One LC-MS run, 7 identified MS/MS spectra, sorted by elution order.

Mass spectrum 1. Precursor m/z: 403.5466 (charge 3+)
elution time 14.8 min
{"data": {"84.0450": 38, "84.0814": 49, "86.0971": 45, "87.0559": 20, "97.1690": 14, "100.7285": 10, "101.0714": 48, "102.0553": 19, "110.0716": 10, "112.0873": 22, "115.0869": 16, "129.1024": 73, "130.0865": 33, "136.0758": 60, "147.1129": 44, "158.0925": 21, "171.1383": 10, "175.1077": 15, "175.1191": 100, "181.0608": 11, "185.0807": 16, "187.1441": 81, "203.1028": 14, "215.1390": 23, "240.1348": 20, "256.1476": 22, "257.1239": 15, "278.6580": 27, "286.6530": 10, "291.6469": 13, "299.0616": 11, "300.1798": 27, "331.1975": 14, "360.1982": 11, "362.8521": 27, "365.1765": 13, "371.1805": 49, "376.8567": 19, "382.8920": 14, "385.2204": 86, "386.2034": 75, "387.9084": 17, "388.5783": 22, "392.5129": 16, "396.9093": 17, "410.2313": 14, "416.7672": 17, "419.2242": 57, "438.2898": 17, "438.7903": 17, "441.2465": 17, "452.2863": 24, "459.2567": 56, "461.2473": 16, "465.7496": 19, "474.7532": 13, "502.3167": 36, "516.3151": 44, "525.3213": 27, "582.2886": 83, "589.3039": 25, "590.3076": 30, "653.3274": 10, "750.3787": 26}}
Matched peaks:
147.11  y1+ +K
419.22  y4+ +GSQ
582.29  y5+ +Y
291.65  y5++
653.33  y6+ +A
750.38  y7+ +P
203.10  b2+ +TT
331.20  b3+ +K
459.26  b4+ +Q
278.66  b5++ +P
129.10  y1-H2O+
130.09  y1-NH3+
441.25  b4-H2O+
175.11  a2+
84.05  imm(Q-NH3)
84.08  imm(K-NH3)
101.07  imm(Q)
136.08  imm(Y)
Assignment: TTKQPAYGSQK, probability 99%

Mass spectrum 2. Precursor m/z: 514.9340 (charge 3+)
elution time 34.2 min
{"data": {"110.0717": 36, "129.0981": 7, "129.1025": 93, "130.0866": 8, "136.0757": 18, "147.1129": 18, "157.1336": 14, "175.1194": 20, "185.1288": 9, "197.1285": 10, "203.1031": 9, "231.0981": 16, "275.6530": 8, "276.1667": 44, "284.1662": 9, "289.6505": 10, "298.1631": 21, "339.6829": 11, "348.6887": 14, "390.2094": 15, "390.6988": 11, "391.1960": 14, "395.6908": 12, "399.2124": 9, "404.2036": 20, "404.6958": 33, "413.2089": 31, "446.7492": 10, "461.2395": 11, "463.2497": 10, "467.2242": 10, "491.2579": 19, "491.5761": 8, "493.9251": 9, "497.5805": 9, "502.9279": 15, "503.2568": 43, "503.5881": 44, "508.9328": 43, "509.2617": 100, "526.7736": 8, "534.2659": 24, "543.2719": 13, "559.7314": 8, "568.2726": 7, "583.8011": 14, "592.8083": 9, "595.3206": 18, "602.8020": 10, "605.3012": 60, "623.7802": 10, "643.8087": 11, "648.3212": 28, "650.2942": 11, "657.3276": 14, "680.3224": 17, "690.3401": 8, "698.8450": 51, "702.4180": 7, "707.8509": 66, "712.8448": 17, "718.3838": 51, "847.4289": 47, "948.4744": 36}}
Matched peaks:
175.12  y1+ +R
276.17  y2+ +T
390.21  y3+ +N
491.26  y4+ +T
605.30  y5+ +N
718.38  y6+ +I
847.43  y7+ +E
948.47  y8+ +T
543.27  y9++ +H
592.81  y10++ +V
657.33  y11++ +E
707.85  y12++ +T
595.32  b5+
298.16  b5++
348.69  b6++ +T
413.21  b7++ +E
526.77  b9++ +IN
534.27  y9-H2O++
583.80  y10-H2O++
648.32  y11-H2O++
698.85  y12-H2O++
289.65  b5-NH3++
339.68  b6-H2O++
404.20  b7-H2O++
404.70  b7-NH3++
461.24  b8-NH3++
508.93  parent-H2O+++
509.26  parent-NH3+++
203.10  internal TE-CO
231.10  internal TE
467.22  internal TEVH
110.07  imm(H)
Assignment: KTEVHTEINTNTR, probability 99%

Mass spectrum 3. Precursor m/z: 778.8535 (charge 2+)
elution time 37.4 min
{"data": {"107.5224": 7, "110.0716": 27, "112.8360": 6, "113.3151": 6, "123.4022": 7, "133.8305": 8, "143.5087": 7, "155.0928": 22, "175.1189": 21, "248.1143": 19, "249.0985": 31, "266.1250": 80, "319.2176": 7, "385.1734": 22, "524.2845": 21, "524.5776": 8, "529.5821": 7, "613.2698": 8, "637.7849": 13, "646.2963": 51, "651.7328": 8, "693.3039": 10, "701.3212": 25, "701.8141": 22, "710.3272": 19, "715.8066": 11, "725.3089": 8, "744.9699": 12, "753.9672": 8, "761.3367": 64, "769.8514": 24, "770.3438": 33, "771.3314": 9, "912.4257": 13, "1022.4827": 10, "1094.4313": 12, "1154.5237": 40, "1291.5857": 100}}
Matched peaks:
175.12  y1+ +R
524.28  y4+ +SYV
912.43  y7+ +QME
1154.52  y9+ +NQ
1291.59  y10+ +H
646.30  y10++
710.33  y11++ +Q
266.13  b2+ +HQ
1022.48  y8-H2O+
637.78  y10-NH3++
701.32  y11-H2O++
701.81  y11-NH3++
248.11  b2-H2O+
249.10  b2-NH3+
385.17  b3-H2O+
769.85  parent-H2O++
770.34  parent-NH3++
110.07  imm(H)
Assignment: HQHNQQMESYVR, probability 99%

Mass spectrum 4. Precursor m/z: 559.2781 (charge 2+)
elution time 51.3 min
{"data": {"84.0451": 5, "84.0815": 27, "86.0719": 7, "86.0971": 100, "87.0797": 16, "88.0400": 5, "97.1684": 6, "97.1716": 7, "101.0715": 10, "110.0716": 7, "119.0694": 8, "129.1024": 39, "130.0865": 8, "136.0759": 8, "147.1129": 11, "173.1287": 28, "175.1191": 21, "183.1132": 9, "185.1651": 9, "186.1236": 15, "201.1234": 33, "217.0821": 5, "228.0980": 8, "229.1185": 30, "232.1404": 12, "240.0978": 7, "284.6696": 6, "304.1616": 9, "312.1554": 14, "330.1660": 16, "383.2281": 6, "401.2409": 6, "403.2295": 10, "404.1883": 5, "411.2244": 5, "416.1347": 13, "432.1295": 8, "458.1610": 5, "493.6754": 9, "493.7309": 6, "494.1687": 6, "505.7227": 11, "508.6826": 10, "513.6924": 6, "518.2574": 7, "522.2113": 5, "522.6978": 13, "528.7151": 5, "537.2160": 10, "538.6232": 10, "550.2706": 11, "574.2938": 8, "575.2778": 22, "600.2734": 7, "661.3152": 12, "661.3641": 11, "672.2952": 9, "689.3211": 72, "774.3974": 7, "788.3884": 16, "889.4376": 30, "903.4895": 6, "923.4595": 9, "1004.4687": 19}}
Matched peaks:
175.12  y1+ +R
304.16  y2+ +E
403.23  y3+ +V
518.26  y4+ +D
575.28  y5+ +G
689.32  y6+ +N
788.39  y7+ +V
889.44  y8+ +T
1004.47  y9+ +D
229.12  b2+ +ID
330.17  b3+ +T
672.30  y6-NH3+
493.73  y9-H2O++
312.16  b3-H2O+
411.22  b4-H2O+
201.12  a2+
550.27  parent-H2O++
217.08  internal DT
84.05  imm(E-H2O)
86.10  imm(L/I)
88.04  imm(D)
Assignment: IDTVNGDVER, probability 99%
Another precursor seems to contribute: KESSSAAIEITQKER, 3+, precursor 559.63. Ions: b7+ 661.32, y5+ 661.36, b8+ 774.40, y7+ 903.49

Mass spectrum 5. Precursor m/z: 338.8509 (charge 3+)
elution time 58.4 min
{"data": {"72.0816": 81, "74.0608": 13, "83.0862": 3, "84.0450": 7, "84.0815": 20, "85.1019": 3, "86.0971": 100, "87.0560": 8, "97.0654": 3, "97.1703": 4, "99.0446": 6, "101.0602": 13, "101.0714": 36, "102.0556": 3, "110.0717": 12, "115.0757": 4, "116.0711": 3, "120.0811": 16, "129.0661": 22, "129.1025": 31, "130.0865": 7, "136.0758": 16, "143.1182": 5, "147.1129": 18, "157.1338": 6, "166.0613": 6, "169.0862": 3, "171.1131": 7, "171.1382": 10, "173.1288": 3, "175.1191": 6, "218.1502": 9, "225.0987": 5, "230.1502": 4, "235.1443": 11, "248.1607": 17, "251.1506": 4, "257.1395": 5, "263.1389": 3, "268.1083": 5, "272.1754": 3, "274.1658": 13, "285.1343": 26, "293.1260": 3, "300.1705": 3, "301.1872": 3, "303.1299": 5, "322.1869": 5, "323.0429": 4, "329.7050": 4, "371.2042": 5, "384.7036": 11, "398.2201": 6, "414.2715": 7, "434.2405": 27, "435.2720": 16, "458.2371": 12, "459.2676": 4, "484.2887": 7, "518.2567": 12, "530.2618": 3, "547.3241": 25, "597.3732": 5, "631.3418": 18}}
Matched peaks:
147.11  y1+ +K
74.06  y1++
218.15  y2+ +A
518.26  y6+
631.34  y7+ +L
384.70  y8++ +H
458.24  y9++ +F
129.10  y1-H2O+
130.09  y1-NH3+
143.12  internal LG-CO
171.11  internal LG
251.15  internal HL
257.14  internal FH-CO
285.13  internal FH
398.22  internal FHL
72.08  imm(V)
84.05  imm(E-H2O)
84.08  imm(K-NH3)
86.10  imm(L/I)
102.06  imm(E)
110.07  imm(H)
120.08  imm(F)
Assignment: VFHLGGGEAK, probability 99%

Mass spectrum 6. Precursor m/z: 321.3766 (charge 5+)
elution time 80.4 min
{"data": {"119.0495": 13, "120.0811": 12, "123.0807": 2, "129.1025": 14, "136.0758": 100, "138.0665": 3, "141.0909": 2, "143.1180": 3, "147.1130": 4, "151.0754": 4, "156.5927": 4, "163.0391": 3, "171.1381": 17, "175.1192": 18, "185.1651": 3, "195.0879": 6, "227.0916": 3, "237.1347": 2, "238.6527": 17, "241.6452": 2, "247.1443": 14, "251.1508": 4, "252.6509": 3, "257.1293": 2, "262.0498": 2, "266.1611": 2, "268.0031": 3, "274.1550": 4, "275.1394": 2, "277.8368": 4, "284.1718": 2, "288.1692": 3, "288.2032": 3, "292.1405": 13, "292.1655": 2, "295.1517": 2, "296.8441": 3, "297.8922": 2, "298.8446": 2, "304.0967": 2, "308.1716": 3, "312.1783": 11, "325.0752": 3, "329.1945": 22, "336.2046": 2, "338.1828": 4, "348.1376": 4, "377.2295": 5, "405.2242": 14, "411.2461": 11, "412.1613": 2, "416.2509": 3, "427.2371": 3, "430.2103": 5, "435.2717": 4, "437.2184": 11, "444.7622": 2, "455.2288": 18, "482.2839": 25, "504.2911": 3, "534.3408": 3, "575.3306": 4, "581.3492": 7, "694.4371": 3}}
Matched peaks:
175.12  y1+ +R
312.18  y2+ +H
156.59  y2++
411.25  y3+ +V
482.28  y4+ +A
241.65  y4++
581.35  y5+ +V
694.44  y6+ +L
416.25  y7++ +H
277.84  y7+++
444.76  y8++ +G
296.84  y8+++
329.19  y9+++ +P
292.17  b2+ +KY
455.23  b3+ +Y
295.15  y2-NH3+
274.16  b2-H2O+
275.14  b2-NH3+
437.22  b3-H2O+
427.24  a3+
195.09  internal GH
237.13  internal VH
251.15  internal HL
292.14  internal PGH
308.17  internal GHL
405.22  internal PGHL
504.29  internal PGHLV
575.33  internal PGHLVA
136.08  imm(Y)
Assignment: KYYYPGHLVAVHR, probability 99%

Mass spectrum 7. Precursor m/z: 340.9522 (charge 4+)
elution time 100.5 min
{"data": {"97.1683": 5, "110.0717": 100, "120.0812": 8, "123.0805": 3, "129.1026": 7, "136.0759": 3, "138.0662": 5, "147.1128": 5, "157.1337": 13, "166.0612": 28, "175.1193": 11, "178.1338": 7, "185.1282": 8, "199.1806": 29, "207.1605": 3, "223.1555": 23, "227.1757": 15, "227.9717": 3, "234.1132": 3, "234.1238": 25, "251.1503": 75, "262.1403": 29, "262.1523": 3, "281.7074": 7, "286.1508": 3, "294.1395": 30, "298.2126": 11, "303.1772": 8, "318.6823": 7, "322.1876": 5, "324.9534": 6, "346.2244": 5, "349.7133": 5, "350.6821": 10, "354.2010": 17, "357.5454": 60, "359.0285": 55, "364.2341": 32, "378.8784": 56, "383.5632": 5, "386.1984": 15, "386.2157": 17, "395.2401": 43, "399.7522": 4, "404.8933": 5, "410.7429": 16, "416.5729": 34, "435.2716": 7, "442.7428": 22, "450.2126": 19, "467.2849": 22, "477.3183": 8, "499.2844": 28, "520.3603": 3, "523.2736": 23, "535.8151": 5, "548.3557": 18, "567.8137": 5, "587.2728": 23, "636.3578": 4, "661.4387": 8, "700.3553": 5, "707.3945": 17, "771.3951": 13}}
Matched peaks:
175.12  y1+ +R
303.18  y2+ +Q
450.21  y3+ +M[Oxidation]
587.27  y4+ +H
294.14  y4++
700.36  y5+ +I
350.68  y5++
234.12  y5+++
771.40  y6+ +A
386.20  y6++
442.74  y7++ +I
499.28  y8++ +L
567.81  y9++ +H
378.88  y9+++
416.57  y10+++ +L
227.18  b2+ +LL
364.23  b3+ +H
477.32  b4+ +L
661.44  b6+ +IA
286.15  y2-NH3+
386.22  y3-CH4SO+
523.27  y4-CH4SO+
262.14  y4-CH4SO++
636.36  y5-CH4SO+
318.68  y5-CH4SO++
707.39  y6-CH4SO+
354.20  y6-CH4SO++
410.74  y7-CH4SO++
467.28  y8-CH4SO++
535.82  y9-CH4SO++
346.22  b3-H2O+
199.18  a2+
324.95  parent-CH4SO++++
157.13  internal IA-CO
185.13  internal IA
223.16  internal LH-CO
251.15  internal LH
298.21  internal LIA
322.19  internal AIH
435.27  internal HLIA
110.07  imm(H)
Assignment: LLHLIAIHM[Oxidation]QR, probability 99%

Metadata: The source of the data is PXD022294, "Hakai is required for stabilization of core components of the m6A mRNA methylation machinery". Taxonomy: Drosophila melanogaster. Sample details: strain: S2R+; material: cells; genotype: control knockdown (lacZ dsRNA). Proteins were digested with trypsin. The instrument was Q Exactive Plus, and the fragmentation method was HCD.